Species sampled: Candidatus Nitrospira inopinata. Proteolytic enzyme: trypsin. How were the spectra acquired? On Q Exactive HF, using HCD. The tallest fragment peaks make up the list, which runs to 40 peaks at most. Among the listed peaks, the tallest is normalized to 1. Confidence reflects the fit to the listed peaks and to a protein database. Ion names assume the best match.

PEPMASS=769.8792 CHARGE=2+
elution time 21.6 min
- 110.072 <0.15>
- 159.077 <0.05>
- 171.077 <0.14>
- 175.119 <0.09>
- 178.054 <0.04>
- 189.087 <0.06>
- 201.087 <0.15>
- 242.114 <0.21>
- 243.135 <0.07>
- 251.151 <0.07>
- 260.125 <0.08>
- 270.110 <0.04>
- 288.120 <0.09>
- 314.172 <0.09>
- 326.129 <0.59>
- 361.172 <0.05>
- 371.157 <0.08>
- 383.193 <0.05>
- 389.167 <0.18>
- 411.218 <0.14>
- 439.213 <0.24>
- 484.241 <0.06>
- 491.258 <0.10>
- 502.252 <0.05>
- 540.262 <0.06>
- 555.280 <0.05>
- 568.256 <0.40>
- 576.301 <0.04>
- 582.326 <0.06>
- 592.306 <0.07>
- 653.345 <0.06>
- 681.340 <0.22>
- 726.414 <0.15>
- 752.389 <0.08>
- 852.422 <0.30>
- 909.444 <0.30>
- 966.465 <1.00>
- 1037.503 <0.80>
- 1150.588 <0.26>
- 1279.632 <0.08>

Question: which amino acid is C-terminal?
R (arginine).

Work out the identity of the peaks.
175.119 = y1 | 491.258 = y5 | 592.306 = y6 | 852.422 = y8 | 909.444 = y9 | 966.465 = y10 | 1037.503 = y11 | 1150.588 = y12 | 1279.632 = y13 | 189.087 = b2 | 260.125 = b3 | 389.167 = b4 | 502.252 = b5 | 171.077 = b2-H2O | 242.114 = b3-H2O | 371.157 = b4-H2O | 484.241 = b5-H2O | 555.280 = b6-H2O | 361.172 = a4 | 159.077 = SA internal | 201.087 = AE internal | 243.135 = EL internal | 270.110 = SAE-H2O internal | 288.120 = SAE internal | 314.172 = AEL internal

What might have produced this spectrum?
TSAELAGGPYTGTGTR, 99%

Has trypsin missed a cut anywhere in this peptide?
No.